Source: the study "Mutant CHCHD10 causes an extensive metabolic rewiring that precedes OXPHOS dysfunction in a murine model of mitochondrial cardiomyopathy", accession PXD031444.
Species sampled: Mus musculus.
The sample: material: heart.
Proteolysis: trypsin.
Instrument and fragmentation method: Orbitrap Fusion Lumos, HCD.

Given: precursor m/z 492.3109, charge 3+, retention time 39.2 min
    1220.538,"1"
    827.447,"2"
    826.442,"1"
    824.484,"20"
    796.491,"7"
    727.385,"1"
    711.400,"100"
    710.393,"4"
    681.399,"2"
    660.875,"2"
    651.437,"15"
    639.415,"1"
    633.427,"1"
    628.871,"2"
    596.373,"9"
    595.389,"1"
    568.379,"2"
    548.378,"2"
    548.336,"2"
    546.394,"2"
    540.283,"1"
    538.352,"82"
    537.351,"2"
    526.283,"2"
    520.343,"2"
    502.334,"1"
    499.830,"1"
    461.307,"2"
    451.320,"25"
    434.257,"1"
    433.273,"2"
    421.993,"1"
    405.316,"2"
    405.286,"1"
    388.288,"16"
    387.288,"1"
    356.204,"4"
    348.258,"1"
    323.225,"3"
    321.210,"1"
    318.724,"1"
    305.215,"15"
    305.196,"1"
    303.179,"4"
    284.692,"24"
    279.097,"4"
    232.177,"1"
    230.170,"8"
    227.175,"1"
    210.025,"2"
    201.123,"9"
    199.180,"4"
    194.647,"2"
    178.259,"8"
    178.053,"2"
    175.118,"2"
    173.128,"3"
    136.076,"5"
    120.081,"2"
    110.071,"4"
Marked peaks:
136.076,imm. Y
173.128,int(IS-28)
199.180,int(II-28)
201.123,int(IS)
227.175,int(II)
279.097,int(YD)
305.215,tag ion
356.204,b3^2
405.316,a1
451.320,y1
520.343,y2-18
538.352,y2
568.379,a2
596.373,b2
633.427,y3-18
651.437,y3
711.400,b3
796.491,a4
824.484,b4
Call: K(+304.21)YDIISK(+304.21)
Confidence: 75%
Alternative assignments: (+304.21)-KYDIISK(+304.21) [5%]
The site of the modification is ambiguous.
Precursor neutral mass: 1473.911 Da